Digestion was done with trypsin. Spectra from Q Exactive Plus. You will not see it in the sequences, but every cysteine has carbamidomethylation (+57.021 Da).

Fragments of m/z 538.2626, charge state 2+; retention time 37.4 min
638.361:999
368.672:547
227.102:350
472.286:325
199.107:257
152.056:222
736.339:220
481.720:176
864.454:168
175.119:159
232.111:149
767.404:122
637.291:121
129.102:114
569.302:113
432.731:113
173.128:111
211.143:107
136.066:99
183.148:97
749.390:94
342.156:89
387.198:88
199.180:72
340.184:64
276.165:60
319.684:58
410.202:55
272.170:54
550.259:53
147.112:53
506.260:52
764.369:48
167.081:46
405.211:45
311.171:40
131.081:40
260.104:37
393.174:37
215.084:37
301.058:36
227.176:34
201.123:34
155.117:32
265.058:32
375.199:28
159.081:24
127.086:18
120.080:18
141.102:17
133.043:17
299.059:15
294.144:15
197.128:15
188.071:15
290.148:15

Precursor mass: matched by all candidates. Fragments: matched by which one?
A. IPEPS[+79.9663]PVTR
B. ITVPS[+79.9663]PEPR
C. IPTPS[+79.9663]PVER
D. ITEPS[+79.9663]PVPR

A: IPEPS[+79.9663]PVTR. The number of matched b and y ions is 8 for A, 3 for B, 3 for C and 3 for D.

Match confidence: 99%
Annotated peaks: 638.36 (y6-98), 368.67 (y6(2+)), 227.10 (PE internal), 472.29 (y4), 199.11 (PE-28 internal), 736.34 (y6), 481.72 (y8(2+)), 864.45 (y8-98), 175.12 (y1), 767.40 (y7-98), 432.73 (y8-98(2+)), 173.13 (VT-28 internal), 211.14 (b2), 183.15 (a2), 340.18 (b3), 276.17 (y2), 319.68 (y6-98(2+)), 506.26 (b5-98), 201.12 (VT internal), 265.06 (PS[+79.9663] internal), 197.13 (PV internal)